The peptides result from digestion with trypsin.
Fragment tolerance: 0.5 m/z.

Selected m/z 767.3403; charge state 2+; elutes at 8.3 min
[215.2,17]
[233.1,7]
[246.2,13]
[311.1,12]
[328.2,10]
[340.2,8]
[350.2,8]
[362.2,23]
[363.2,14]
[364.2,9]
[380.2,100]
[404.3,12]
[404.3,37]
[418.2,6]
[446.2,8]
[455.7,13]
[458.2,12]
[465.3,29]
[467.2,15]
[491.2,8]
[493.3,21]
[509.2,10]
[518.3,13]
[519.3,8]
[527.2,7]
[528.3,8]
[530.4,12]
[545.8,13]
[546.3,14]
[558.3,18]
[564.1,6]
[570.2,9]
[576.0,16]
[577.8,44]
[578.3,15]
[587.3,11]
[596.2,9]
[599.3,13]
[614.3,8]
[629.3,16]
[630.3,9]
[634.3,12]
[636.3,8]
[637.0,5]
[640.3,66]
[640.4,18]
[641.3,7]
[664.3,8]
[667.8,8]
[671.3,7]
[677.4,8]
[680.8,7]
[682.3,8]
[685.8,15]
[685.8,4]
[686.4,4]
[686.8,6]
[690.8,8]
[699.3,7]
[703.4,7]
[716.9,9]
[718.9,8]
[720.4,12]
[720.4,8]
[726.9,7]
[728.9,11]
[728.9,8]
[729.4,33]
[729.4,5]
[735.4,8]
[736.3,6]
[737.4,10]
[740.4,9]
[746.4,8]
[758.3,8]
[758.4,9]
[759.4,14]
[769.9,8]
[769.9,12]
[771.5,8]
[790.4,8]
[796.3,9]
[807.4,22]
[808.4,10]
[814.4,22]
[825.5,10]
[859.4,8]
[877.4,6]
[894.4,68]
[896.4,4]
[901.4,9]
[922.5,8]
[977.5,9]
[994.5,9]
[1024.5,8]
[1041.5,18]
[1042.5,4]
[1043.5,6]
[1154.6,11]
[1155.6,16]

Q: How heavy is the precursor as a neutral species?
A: 1532.666 Da, from (m/z − 1.00728) × 2.

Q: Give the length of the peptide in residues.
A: 14 amino acid residues.

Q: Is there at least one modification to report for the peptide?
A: Yes, list oxidation on M5.

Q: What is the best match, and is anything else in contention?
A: YSEIM[+15.9949]SSSNDGTVK 0.99

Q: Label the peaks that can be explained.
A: 233.1 b_2-H2O; 246.2 y_2; 362.2 b_3-H2O; 380.2 b_3; 404.3 y_4; 465.3 a_4; 493.3 b_4; 519.3 y_5; 577.8 y_11²⁺; 640.3 b_5; 685.8 y_13²⁺; 699.3 a_6; 703.4 y_7-NH3; 720.4 y_7; 758.4 p-H2O²⁺; 790.4 y_8-NH3; 796.3 b_7-H2O; 807.4 y_8; 808.4 y_8 isotope; 814.4 b_7; 877.4 y_9-NH3; 894.4 y_9; 901.4 b_8; 1024.5 y_10-NH3; 1041.5 y_10; 1042.5 y_10 isotope; 1154.6 y_11

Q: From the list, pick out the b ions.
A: b3, b4, b5, b7 and b8.

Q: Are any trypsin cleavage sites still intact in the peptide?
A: No missed cleavages.